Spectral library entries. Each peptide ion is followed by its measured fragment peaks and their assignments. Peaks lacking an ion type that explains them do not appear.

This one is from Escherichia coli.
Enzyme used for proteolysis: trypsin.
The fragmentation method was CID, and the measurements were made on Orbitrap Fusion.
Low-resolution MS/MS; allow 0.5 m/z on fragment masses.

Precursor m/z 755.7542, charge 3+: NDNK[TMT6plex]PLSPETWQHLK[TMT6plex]
add_peak(376.17, 32) y1
add_peak(489.16, 28) y2
add_peak(521.22, 14) y6++
add_peak(576.83, 8) y7-H2O++
add_peak(625.47, 9) y8-H2O++
add_peak(626.35, 37) y3
add_peak(627.31, 6) y3 M+1
add_peak(634.25, 26) y8++
add_peak(663.35, 10) b10++
add_peak(677.81, 13) y9++
add_peak(679.47, 100) y13+++
add_peak(701.50, 29) b4
add_peak(725.58, 7) y10-H2O++
add_peak(734.36, 14) y10++
add_peak(783.16, 16) y11++
add_peak(888.89, 27) b13++
add_peak(911.38, 12) b6
add_peak(936.67, 24) b14-H2O++
add_peak(940.35, 10) y5
add_peak(945.57, 26) b14++
add_peak(998.49, 21) b7
add_peak(1018.71, 9) y13++
add_peak(1267.64, 6) y8
add_peak(1325.73, 6) b10
Chance of being right: 0.99

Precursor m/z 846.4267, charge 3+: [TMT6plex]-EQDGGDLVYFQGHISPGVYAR
add_peak(602.20, 7) b3
add_peak(662.28, 18) y6
add_peak(747.79, 5) y13++
add_peak(749.27, 35) y7
add_peak(750.30, 17) y7 M+1
add_peak(814.40, 100) b6-NH3
add_peak(831.32, 12) b6
add_peak(838.17, 23) b13++
add_peak(862.38, 14) y8
add_peak(863.46, 8) y8 M+1
add_peak(894.94, 12) b14++
add_peak(938.58, 13) b15++
add_peak(968.98, 10) y18++
add_peak(1043.40, 16) b8
add_peak(1044.54, 11) b8 M+1
add_peak(1206.47, 8) b9
add_peak(1538.68, 6) b12
Chance of being right: 0.98

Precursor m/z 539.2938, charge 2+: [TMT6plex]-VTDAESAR
add_peak(175.06, 10) y1
add_peak(229.18, 3) y2-NH3
add_peak(301.21, 11) a1
add_peak(329.29, 18) b1
add_peak(333.18, 34) y3
add_peak(402.35, 3) a2
add_peak(430.26, 11) b2
add_peak(431.34, 4) b2 M+1
add_peak(515.20, 4) y5-H2O
add_peak(517.24, 11) a3
add_peak(527.29, 4) b3-H2O
add_peak(530.52, 64) parent-H2O++
add_peak(533.30, 100) y5
add_peak(545.27, 27) b3
add_peak(546.24, 6) b3 M+1
add_peak(616.30, 8) b4
add_peak(648.23, 5) y6
add_peak(717.36, 5) a5
add_peak(745.34, 50) b5
add_peak(746.32, 8) b5 M+1
add_peak(749.25, 23) y7
add_peak(750.41, 2) y7 M+1
add_peak(814.42, 7) b6-H2O
add_peak(832.37, 15) b6
add_peak(833.54, 3) b6 M+1
add_peak(875.42, 3) a7
add_peak(885.41, 8) b7-H2O
add_peak(903.45, 22) b7
add_peak(904.26, 3) b7 M+1
Chance of being right: 0.99

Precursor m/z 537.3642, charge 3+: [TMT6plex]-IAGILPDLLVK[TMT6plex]
add_peak(376.36, 80) y1
add_peak(455.33, 3) b7++
add_peak(457.47, 35) y6++
add_peak(475.35, 71) y2
add_peak(476.43, 10) y2 M+1
add_peak(511.69, 51) b8++
add_peak(568.30, 94) b9++
add_peak(588.34, 17) y3
add_peak(589.33, 4) y3 M+1
add_peak(618.02, 100) b10++
add_peak(697.46, 28) b5
add_peak(698.45, 15) b5 M+1
add_peak(909.52, 5) b7
add_peak(1022.65, 9) b8
add_peak(1023.57, 3) b8 M+1
Chance of being right: 0.99

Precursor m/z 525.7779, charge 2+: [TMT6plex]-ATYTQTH
add_peak(155.94, 14) y1
add_peak(239.10, 9) y2-H2O
add_peak(257.09, 14) y2
add_peak(301.26, 2) b1
add_peak(368.20, 3) y3-NH3
add_peak(402.26, 2) b2
add_peak(516.82, 93) parent-H2O++
add_peak(565.26, 7) b3
add_peak(648.28, 3) b4-H2O
add_peak(666.38, 14) b4
add_peak(750.31, 4) y6
add_peak(766.36, 4) a5
add_peak(776.34, 6) b5-H2O
add_peak(794.35, 50) b5
add_peak(867.43, 5) a6
add_peak(877.45, 14) b6-H2O
add_peak(895.43, 100) b6
add_peak(896.55, 19) b6 M+1
Chance of being right: 0.99